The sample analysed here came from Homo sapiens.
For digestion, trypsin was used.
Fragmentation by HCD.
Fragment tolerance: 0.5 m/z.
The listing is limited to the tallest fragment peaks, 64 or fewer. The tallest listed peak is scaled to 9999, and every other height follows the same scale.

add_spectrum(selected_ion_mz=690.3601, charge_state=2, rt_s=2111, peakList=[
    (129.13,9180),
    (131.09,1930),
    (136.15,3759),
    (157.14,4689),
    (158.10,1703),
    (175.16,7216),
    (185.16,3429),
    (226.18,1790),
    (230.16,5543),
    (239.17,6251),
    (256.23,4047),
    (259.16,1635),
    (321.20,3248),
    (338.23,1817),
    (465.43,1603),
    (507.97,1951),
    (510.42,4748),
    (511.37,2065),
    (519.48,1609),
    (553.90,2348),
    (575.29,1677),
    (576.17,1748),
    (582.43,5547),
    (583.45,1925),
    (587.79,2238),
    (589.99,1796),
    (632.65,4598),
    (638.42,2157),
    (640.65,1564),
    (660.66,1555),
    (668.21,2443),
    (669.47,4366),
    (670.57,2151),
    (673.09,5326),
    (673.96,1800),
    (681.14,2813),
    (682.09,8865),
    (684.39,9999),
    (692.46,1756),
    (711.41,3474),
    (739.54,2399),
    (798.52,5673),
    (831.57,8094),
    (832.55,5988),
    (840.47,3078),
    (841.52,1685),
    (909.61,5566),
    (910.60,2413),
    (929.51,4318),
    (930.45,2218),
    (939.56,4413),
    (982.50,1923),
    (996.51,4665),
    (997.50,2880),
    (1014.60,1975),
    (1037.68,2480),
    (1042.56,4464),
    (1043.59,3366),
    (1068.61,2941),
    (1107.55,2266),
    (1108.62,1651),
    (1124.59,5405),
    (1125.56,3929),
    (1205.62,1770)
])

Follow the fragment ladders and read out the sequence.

Charge 2+ and m/z 690.3601 put the neutral mass of the precursor at 1378.706 Da.

y ladder, read from the C-terminal end, beginning with water plus a proton (19.018):
y1 175.16: +156.14 = R
y2 338.23: +163.07 = Y
y4 582.43: +244.20 = a mass that would fit D + E, or F + P, or L/I + M, or M(+15.99) + P
y5 711.41: +128.98 = E
y6 840.47: +129.06 = E
y7 939.56: +99.09 = V
y8 996.51: +56.95 = G
y9 1124.59: +128.08 = K/Q
Between the last y ion and the whole peptide (MH+): 255.12 = a mass that would fit R + V

b series, reading in from the N-terminus, initial value a proton (1.007):
b2 256.23: +255.22 = a mass that would fit R + V
b? 669.47: +413.24 = a gap, not read here
b? 798.52: +129.05 = E
b? 929.51: +130.99 = M
b? 1042.56: +113.05 = L/I
b? 1205.62: +163.06 = Y
Between the last b ion and the whole peptide (MH+ - H2O): 156.08 = R

Sequence with mass gaps: [255.22](K/Q)GVEEMLYR. L = Leu or Ile.

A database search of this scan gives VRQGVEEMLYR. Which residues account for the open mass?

The gap of 255.22 is VR, calculated 255.170.
Peptide mass: 1378.703 Da (calculated).

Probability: 99%
What each peak is: 136.15 (immonium Y), 157.14 (y1-H2O), 175.16 (y1), 239.17 (b2-NH3), 256.23 (b2), 338.23 (y2), 465.43 (b8++), 582.43 (y4), 583.45 (y4 isotope), 669.47 (b6), 670.57 (b6 isotope), 711.41 (y5), 798.52 (b7), 840.47 (y6), 841.52 (y6 isotope), 929.51 (b8), 930.45 (b8 isotope), 939.56 (y7), 996.51 (y8), 997.50 (y8 isotope), 1014.60 (a9), 1042.56 (b9), 1043.59 (b9 isotope), 1107.55 (y9-NH3), 1108.62 (y9-NH3 isotope), 1124.59 (y9), 1125.56 (y9 isotope), 1205.62 (b10)